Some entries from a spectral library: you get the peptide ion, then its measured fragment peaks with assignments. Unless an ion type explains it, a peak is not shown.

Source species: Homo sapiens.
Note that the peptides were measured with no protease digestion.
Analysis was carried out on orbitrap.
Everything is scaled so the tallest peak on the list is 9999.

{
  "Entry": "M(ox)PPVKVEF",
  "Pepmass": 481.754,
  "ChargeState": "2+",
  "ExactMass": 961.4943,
  "mz": [120.081, 166.086, 181.097, 217.101, 245.096, 277.119, 325.223, 357.213, 408.236, 422.276, 424.292, 441.217, 505.314, 521.345, 522.292, 553.334, 604.380, 621.361, 650.386, 718.413, 733.424, 815.466],
  "intensity": [9999, 8032, 7811, 5615, 791, 8043, 5629, 966, 961, 3050, 6269, 1504, 4274, 1164, 4399, 3152, 3279, 1308, 1368, 8480, 1726, 4589],
  "label": ["imm(F)", "y1+", "b2-CH4SO+", "a2+", "b2+", "y2-H2O+", "internal-PVK", "internal-KVE", "y7++", "internal-PPVK", "internal-PVKV", "b4+", "b5-CH4SO+", "internal-PPVKV", "y4+", "internal-PVKVE", "b6-CH4SO+", "y5+", "internal-PPVKVE", "y6+", "b7-CH4SO+", "y7+"]
}
Est. probability: 99%